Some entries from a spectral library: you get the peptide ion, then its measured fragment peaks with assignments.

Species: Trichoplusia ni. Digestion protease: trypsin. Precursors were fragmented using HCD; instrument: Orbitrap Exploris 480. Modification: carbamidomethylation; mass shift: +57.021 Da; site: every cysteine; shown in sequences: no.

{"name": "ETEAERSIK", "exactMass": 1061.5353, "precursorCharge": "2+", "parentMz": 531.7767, "peakList": [[129.1022,40.4,"y1-H2O"],[130.0498,3.4],[130.0862,35.1,"y1-NH3"],[136.0758,2.4],[140.0706,23.7],[147.1127,56.9,"y1"],[158.0810,9.7],[167.0812,5.5],[168.0654,3.2],[185.0918,30.1],[195.0761,13.3],[201.0869,5.9,"EA internal"],[203.1024,33.0,"a2"],[213.0868,33.0,"b2-H2O"],[231.0972,19.5,"b2"],[244.1652,8.9],[260.1967,4.9,"y2"],[296.1236,3.9],[324.1188,11.4],[342.1292,19.2,"b3-H2O"],[347.2286,4.4,"y3"],[349.6588,3.1,"b6-H2O 2+"],[352.2082,12.1,"y6 2+"],[360.1403,3.0,"b3"],[407.7248,8.1,"y7-H2O 2+"],[413.1658,4.6,"b4-H2O"],[416.7295,17.4,"y7 2+"],[426.7135,2.4],[458.2480,4.4,"y8-H2O 2+"],[467.2533,35.6,"y8 2+"],[486.3028,2.8,"y4-NH3"],[503.3300,13.2,"y4"],[504.2774,4.1],[513.7644,14.6],[522.7692,100.0,"precursor-H2O 2+"],[529.3095,5.0],[557.3015,2.4],[575.3140,5.7],[614.3615,4.2,"y5-H2O"],[615.3492,5.1,"y5-NH3"],[632.3722,28.9,"y5"],[668.3337,3.0],[685.3983,4.8,"y6-H2O"],[686.3419,3.5],[686.3900,4.1],[698.3089,8.0,"b6-H2O"],[703.4097,69.0,"y6"],[704.3541,4.6],[716.3223,3.1,"b6"],[757.3466,8.1],[767.3293,7.5],[775.3572,3.6,"a7"],[785.3422,24.7,"b7-H2O"],[787.3926,2.8],[803.3517,13.5,"b7"],[814.4424,12.9,"y7-H2O"],[832.4520,73.9,"y7"],[870.4307,22.3],[880.4119,3.6],[888.4396,15.2,"a8"],[898.4249,21.0,"b8-H2O"],[915.4564,2.4],[916.4346,16.7,"b8"],[933.4967,14.2,"y8"]]}
Probability correct: 0.99

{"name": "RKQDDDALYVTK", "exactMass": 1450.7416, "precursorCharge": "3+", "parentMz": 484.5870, "peakList": [[129.1022,94.0,"y1-H2O"],[130.0864,68.7,"y1-NH3"],[136.0757,69.0,"imm Y"],[147.1128,89.2,"y1"],[157.1080,6.0],[198.1290,7.2,"b3-H2O 2+"],[230.1497,13.1,"y2-H2O"],[235.1436,9.9],[248.1605,40.6,"y2"],[264.6472,7.4,"b4 2+"],[277.1548,8.9,"LY internal"],[278.1538,22.7],[285.2022,5.5,"b2"],[322.1607,7.8,"b5 2+"],[335.1711,7.3],[347.2282,11.6,"y3"],[348.1935,5.9,"ALY internal"],[379.6740,14.7,"b6 2+"],[392.1950,6.4],[392.6829,8.6],[393.1995,7.8],[401.1971,10.3],[410.2303,6.4],[412.2671,25.3],[415.1920,9.8,"b7 2+"],[448.7328,6.4],[451.7496,8.1],[457.7383,12.1],[471.7345,13.7,"b8 2+"],[475.7536,28.6],[510.2931,25.0,"y4"],[528.2897,15.4,"b4"],[539.2703,5.9],[547.3323,7.4],[548.3420,8.5],[553.2659,6.0,"b9 2+"],[575.3290,31.6],[576.3339,52.3],[576.3893,7.3],[592.3553,6.9],[623.3745,16.9,"y5"],[643.3151,11.5,"b5"],[645.3558,7.1],[661.3801,5.5],[662.3807,12.5],[672.3480,10.9],[673.3480,11.5],[689.3733,58.4],[690.3761,100.0],[694.4151,6.0,"y6"],[716.3884,10.1],[740.3321,8.6,"b6-H2O"],[758.3425,16.9,"b6"],[792.4194,11.8,"y7-NH3"],[793.4222,57.6],[809.4383,6.8,"y7"],[811.4257,6.0],[821.4161,32.6],[822.4092,9.7],[829.3766,18.1,"b7"],[838.4384,12.2],[839.4206,9.7],[942.4661,9.7,"b8"],[1105.5249,8.2,"b9"]]}
Probability correct: 0.99

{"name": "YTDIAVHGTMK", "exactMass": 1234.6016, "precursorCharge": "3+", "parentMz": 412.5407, "peakList": [[129.0659,1.6],[129.1023,6.5,"y1-H2O"],[130.0862,6.5,"y1-NH3"],[136.0757,100.0,"imm Y"],[141.1024,1.2],[143.1179,2.2],[147.0439,2.5],[147.1128,6.4,"y1"],[156.1019,1.6],[157.1337,1.7,"IA-CO internal"],[171.0760,3.3],[175.0867,1.2],[185.1283,2.1,"IA internal"],[189.0867,6.2,"TD-CO internal"],[192.1017,19.1],[195.0877,1.8,"HG internal"],[201.1231,24.0,"DI-CO internal"],[202.0858,2.0],[217.0816,9.6,"TD internal"],[229.1179,7.4,"DI internal"],[237.1228,11.1,"a2"],[265.1180,3.0,"b2"],[278.1535,2.2,"y2"],[287.1442,6.7,"y5 2+"],[296.1360,2.0,"HGT internal"],[300.1558,3.3,"DIA internal"],[308.1723,2.2,"AVH internal"],[330.1660,4.6,"TDI internal"],[336.6788,1.4,"y6 2+"],[365.1922,1.6,"AVHG internal"],[372.1967,5.1,"y7 2+"],[379.2010,1.7,"y3"],[401.2036,2.5,"TDIA internal"],[409.1660,1.0],[418.2119,1.9,"y4-H2O"],[427.1768,2.3,"HGTM internal"],[428.7374,4.2,"y8 2+"],[436.2216,11.1,"y4"],[445.1880,1.3],[448.2295,1.3],[466.2413,1.7],[486.2523,1.8,"y9 2+"],[536.7763,2.2,"y10 2+"],[555.2706,3.6,"y5-H2O"],[573.2812,16.9,"y5"],[579.2678,1.7],[597.2803,1.5],[637.3304,1.7],[672.3499,10.7,"y6"],[694.3535,1.3],[725.3734,1.8,"y7-H2O"],[743.3868,22.8,"y7"],[795.4017,1.1],[856.4719,5.2,"y8"],[971.4990,2.4,"y9"]]}
Probability correct: 0.99